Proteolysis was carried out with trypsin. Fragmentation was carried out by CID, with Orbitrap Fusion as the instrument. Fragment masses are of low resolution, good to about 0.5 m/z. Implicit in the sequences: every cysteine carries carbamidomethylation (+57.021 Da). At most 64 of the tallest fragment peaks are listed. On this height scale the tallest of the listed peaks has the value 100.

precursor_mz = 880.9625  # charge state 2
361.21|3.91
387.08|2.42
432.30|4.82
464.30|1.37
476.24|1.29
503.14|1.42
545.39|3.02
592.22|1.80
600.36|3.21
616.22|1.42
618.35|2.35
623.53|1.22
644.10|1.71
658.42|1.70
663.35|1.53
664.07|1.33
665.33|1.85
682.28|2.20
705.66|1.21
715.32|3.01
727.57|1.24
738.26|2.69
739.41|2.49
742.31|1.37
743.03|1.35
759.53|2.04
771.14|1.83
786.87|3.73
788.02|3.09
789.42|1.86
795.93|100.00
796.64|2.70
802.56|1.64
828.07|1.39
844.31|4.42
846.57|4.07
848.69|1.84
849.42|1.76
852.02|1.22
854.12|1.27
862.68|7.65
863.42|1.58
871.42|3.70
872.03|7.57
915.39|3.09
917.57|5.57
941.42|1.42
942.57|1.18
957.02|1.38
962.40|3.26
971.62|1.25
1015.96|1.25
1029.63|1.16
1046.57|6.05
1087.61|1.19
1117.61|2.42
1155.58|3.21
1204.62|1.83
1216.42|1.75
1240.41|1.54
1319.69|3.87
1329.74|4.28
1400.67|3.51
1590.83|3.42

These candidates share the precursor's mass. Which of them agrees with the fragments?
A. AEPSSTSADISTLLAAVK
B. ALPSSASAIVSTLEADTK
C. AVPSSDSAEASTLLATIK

It is C, AVPSSDSAEASTLLATIK.

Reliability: 0.99
Matched peaks: 361.21 = y3, 432.30 = y4, 545.39 = y5, 658.42 = y6, 759.53 = y7, 846.57 = y8, 917.57 = y9, 1046.57 = y10, 1117.61 = y11, 1319.69 = y13, 1590.83 = y16, 795.93 = y16²⁺, 715.32 = b8, 844.31 = b9, 915.39 = b10, 1329.74 = b14, 1400.67 = b15, 786.87 = y16-H2O²⁺, 872.03 = precursor-H2O²⁺